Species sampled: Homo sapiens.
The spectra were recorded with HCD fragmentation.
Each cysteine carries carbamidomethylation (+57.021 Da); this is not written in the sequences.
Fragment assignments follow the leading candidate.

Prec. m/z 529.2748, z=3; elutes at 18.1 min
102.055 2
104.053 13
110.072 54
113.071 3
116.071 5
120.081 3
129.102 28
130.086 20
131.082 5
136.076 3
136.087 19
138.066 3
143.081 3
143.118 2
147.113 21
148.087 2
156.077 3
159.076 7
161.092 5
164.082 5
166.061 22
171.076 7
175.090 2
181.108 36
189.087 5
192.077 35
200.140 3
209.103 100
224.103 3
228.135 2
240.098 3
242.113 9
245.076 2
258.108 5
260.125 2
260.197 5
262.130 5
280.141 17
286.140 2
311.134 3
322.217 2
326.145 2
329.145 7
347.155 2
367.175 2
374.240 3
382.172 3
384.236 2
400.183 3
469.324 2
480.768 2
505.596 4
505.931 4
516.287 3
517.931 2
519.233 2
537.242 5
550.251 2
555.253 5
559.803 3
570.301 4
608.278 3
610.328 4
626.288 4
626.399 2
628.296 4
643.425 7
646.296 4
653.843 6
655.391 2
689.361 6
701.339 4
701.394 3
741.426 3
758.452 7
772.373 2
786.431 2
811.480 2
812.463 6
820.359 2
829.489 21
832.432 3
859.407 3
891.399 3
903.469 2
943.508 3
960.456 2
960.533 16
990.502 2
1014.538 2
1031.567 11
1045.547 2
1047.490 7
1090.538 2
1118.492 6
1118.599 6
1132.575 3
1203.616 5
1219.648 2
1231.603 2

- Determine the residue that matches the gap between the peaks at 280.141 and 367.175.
  Observed difference: 87.034. Matching residue: serine (S). Residue mass: 87.032.

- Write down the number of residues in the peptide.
  A total of 15 residues.

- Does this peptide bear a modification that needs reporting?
  No.

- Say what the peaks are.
  209.103 [b2] | 110.072 [Imm-H] | 181.108 [a2] | 129.102 [y1-H2O] | 147.113 [y1] | 829.489 [y7] | 130.086 [y1-NH3] | 280.141 [b3] | 960.533 [y8] | 104.053 [Imm-M] | 1031.567 [y9] | 242.113 [int AST-H2O] | 758.452 [y6] | 171.076 [int ST-H2O] | 643.425 [y5] | 159.076 [int AS] | 653.843 [y12++] | 689.361 [y13++] | 812.463 [y7-NH3] | 1118.599 [y10] | 161.092 [int ST-CO] | 189.087 [int ST] | 262.130 [b3-H2O] | 537.242 [b6-H2O] | 260.197 [y2] | 131.082 [int AS-CO] | 555.253 [b6] | 505.931 [y14+++ isotope] | 505.596 [y14+++] | 610.328 [y11++] | 626.288 [b7] | 559.803 [y10++] | 374.240 [y3] | 741.426 [y6-NH3] | 943.508 [y8-NH3] | 608.278 [b7-H2O] | 200.140 [int IN-CO] | 516.287 [y9++] | 626.399 [y5-NH3] | 384.236 [int RIN] | 1014.538 [y9-NH3] | 347.155 [int ASTS] | 367.175 [b4] | 480.768 [y8++] | 1219.648 [y11] | 811.480 [y7-H2O] | 228.135 [int IN] | 322.217 [y5++] | 260.125 [int AST] | 550.251 [b11++]

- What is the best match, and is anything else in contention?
  AHASTSAMADRINIK
Confidence: 0.99
Could also be: -